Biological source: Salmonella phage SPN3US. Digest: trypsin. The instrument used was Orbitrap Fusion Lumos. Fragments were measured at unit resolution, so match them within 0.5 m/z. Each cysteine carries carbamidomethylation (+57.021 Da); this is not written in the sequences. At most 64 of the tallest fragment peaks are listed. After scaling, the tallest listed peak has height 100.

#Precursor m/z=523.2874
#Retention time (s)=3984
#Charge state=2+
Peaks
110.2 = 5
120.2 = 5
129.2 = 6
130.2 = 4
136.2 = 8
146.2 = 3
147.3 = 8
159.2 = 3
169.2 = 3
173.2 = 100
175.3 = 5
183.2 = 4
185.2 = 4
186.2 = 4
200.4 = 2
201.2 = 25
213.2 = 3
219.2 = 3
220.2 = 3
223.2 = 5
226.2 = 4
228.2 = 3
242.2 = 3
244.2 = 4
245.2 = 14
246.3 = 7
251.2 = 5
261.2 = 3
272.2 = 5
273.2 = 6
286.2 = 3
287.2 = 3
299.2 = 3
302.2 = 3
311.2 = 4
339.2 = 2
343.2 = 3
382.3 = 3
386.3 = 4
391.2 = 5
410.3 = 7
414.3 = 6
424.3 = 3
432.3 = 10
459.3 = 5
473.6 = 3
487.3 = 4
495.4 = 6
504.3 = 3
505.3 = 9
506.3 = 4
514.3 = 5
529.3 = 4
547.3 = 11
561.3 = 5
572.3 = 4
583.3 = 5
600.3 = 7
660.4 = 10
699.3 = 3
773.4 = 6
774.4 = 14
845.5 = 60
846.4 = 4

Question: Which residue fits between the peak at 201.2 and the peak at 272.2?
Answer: Delta = 71.0; match: alanine (A) (residue mass 71.0).

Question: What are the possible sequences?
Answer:
1) SIANIDWVK (99%)

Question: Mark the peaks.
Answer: 147.3 (y1), 159.2 (imm. W), 173.2 (a2), 183.2 (b2-18), 201.2 (b2), 228.2 (y2-18), 244.2 (a3), 246.3 (y2), 272.2 (b3), 386.3 (b4), 432.3 (y3), 529.3 (y4-18), 547.3 (y4), 660.4 (y5), 774.4 (y6), 845.5 (y7), 846.4 (y7 iso1)

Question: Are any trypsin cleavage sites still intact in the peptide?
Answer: The peptide contains none.

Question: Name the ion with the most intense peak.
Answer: The ion observed at m/z 173.2 is a2. It represents the first 2 residues (SI), charge 1+, minus CO.

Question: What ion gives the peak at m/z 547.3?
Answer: mz=547.3; ion=y4; description=the last 4 residues (DWVK), charge 1+

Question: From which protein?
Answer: Uncharacterized protein (SPN3US_0201, G5DEU4), residues 213 to 221.